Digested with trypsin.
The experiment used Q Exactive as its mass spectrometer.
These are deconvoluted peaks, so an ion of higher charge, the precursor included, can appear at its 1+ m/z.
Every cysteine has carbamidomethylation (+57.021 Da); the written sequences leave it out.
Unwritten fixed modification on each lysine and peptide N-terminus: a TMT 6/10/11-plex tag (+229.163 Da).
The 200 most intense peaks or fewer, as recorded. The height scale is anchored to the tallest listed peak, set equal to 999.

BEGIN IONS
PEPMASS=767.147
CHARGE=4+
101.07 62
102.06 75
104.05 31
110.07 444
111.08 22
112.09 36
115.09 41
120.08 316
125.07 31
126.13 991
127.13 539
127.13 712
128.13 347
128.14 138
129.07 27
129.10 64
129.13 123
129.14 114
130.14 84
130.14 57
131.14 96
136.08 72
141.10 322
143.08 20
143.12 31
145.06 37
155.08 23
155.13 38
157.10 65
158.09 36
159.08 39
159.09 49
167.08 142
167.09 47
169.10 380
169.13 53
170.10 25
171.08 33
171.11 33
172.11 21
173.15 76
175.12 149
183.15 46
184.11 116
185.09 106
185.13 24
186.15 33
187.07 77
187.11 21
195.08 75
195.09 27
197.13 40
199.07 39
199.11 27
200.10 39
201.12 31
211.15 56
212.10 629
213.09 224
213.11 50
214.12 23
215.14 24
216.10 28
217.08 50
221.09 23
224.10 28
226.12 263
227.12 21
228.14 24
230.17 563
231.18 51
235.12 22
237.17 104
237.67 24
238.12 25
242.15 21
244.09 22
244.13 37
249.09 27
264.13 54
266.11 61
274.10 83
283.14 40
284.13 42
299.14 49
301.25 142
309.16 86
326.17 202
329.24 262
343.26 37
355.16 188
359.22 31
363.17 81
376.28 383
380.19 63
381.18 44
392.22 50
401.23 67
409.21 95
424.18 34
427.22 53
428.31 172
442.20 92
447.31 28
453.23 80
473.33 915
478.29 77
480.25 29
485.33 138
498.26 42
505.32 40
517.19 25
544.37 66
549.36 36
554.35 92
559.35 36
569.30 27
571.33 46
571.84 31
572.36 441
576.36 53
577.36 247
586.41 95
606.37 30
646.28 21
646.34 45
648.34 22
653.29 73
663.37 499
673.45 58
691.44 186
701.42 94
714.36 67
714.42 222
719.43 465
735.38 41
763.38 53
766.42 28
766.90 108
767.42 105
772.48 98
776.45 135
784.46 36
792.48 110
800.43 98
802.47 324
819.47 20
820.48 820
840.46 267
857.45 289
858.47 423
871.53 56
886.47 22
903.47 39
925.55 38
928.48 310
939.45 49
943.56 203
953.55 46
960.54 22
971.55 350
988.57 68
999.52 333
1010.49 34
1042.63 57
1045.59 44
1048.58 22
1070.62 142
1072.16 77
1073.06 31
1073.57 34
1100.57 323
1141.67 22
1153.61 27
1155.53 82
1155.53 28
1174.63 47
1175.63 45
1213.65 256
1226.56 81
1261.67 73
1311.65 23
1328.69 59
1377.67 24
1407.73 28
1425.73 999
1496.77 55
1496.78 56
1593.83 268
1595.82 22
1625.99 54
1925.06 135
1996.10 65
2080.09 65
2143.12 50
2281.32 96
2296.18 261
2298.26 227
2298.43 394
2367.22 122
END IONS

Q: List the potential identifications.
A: VVGSFTPAGESPNPAPDLTAAGHPIMFR (prob. 0.99)

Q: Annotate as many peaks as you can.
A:
175.12 y1+ +R
453.23 y3+ +MF
663.37 y5+ +PI
800.43 y6+ +H
857.45 y7+ +G
928.48 y8+ +A
999.52 y9+ +A
1100.57 y10+ +T
1213.65 y11+ +L
1328.69 y12+ +D
1425.73 y13+ +P
1496.77 y14+ +A
1593.83 y15+ +P
329.24 b1+ +V
428.31 b2+ +V
485.33 b3+ +G
572.36 b4+ +S
719.43 b5+ +F
820.48 b6+ +T
988.57 b8+ +PA
1045.59 b9+ +G
1174.63 b10+ +E
1261.67 b11+ +S
158.09 y1-NH3+
646.34 y5-NH3+
1311.65 y12-NH3+
1407.73 y13-H2O+
554.35 b4-H2O+
701.42 b5-H2O+
802.47 b6-H2O+
301.25 a1+
544.37 a4+
691.44 a5+
792.48 a6+
101.07 internal AG-CO
115.09 internal AA-CO
129.07 internal AG
129.10 internal VG-CO
141.10 internal PA-CO
143.08 internal AA
145.06 internal GS
157.10 internal VG
159.08 internal GE-CO
167.08 internal SP-H2O
167.09 internal GH-CO
169.10 internal PA
171.11 internal TP-CO
183.15 internal PI-CO
184.11 internal PN-CO
185.09 internal SP
187.07 internal GE
195.09 internal GH
197.13 internal LT-H2O
199.07 internal ES-H2O
199.11 internal TP
200.10 internal AAG
211.15 internal PI
212.10 internal PN
213.09 internal PD
215.14 internal LT
217.08 internal ES
226.12 internal PAG
235.12 internal HP
244.13 internal VGS
274.10 internal GES
283.14 internal NPA
284.13 internal APD
299.14 internal SPN
309.16 internal PNP
355.16 internal PAGE
380.19 internal PNPA
381.18 internal PAPD
427.22 internal PDLT
442.20 internal PAGES
498.26 internal PDLTA
569.30 internal PDLTAA
102.06 immonium E
104.05 immonium M
110.07 immonium H
112.09 immonium R-NH3
120.08 immonium F
230.17 intact tag
126.13 tag reporter
127.13 tag reporter
127.13 tag reporter
128.13 tag reporter
128.14 tag reporter
129.13 tag reporter
129.14 tag reporter
130.14 tag reporter
130.14 tag reporter
131.14 tag reporter
111.08 immonium H iso1
170.10 internal PA iso1
213.11 internal PN iso1
227.12 internal PAG iso1
231.18 intact tag iso1